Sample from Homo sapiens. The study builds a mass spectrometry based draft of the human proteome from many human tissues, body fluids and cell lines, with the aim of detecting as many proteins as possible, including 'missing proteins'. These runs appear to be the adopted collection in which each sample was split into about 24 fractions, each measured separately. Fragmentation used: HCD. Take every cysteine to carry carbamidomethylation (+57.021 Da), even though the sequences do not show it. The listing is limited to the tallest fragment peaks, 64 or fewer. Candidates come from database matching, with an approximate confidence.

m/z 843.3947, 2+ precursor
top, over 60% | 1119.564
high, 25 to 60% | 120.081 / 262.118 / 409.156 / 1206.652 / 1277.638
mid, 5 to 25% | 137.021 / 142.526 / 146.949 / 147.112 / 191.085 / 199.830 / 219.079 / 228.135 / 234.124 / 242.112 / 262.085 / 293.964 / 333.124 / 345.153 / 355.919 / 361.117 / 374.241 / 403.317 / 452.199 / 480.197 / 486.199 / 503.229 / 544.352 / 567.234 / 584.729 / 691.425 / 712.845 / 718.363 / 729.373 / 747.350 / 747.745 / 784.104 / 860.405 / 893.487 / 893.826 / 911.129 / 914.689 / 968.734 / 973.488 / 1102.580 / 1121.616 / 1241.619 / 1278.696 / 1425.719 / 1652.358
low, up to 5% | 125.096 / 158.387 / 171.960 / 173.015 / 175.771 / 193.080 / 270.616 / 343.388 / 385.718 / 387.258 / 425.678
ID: FNM(ox)ASPESDFGINLK
Estimated confidence: 0.99
Other contenders: none
PTMs: oxidation on M3
Molecular formula: C74H112N18O25S
Error: -1.1 ppm
Bond coverage: 9 of 14
Source protein: Neuroblast differentiation-associated protein AHNAK (AHNAK, Q09666)
Protein positions: 5548-5562
Precursor neutral mass: 1684.775 Da
Order taken from the database: F1-N2, P6-E7, S8-D9, G11-I12, N13-L14
Annotated peaks: 147.112: y1 | 374.241: y3 | 544.352: y5 | 691.425: y6 | 893.487: y8 | 1119.564: y10 | 1277.638: y12 | 712.845: y13++ | 262.118: b2 | 409.156: b3 | 480.197: b4 | 567.234: b5 | 503.229: b5-CH4SO | 234.124: a2 | 452.199: a4 | 191.085: int. M(ox)A-CO | 219.079: int. M(ox)A | 228.135: int. IN | 262.085: int. NM(ox) | 333.124: int. NM(ox)A | 120.081: Imm-F